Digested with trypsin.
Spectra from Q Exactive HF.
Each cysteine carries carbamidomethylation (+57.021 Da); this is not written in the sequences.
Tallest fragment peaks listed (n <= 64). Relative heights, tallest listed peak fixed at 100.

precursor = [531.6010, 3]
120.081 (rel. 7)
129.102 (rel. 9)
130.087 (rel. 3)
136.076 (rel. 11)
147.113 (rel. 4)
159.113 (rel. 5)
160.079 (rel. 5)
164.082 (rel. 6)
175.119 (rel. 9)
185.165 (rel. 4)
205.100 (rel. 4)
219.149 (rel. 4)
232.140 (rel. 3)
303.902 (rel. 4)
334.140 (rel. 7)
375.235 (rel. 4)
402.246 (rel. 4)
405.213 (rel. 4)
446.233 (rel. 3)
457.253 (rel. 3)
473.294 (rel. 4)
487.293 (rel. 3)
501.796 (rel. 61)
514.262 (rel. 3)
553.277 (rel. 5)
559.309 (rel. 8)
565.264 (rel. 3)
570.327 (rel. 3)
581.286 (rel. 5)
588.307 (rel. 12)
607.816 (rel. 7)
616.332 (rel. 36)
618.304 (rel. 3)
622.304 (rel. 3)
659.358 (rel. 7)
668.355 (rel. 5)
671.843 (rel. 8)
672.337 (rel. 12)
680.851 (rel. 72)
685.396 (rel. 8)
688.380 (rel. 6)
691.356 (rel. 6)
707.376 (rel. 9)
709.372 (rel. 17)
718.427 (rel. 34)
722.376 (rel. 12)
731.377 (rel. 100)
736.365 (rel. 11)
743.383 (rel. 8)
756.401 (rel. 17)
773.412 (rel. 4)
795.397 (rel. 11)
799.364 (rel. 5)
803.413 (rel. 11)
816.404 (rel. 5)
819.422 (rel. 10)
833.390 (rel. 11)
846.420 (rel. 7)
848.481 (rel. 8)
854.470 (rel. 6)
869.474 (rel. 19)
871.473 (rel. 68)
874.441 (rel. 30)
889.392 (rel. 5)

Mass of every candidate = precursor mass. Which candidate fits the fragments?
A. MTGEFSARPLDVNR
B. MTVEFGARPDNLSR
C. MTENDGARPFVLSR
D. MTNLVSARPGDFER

C; MTENDGARPFVLSR.

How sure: 99%
Peak assignments: y13^2 731.38, y12^2 680.85, y9^2 501.80, y11^2 616.33, y6 718.43, y13-H2O^2 722.38, y12-NH3^2 672.34, y1 175.12, y10^2 559.31, y12-H2O^2 671.84, y11-NH3^2 607.82, a3 334.14, imm(F) 120.08, y3 375.24, a2 205.10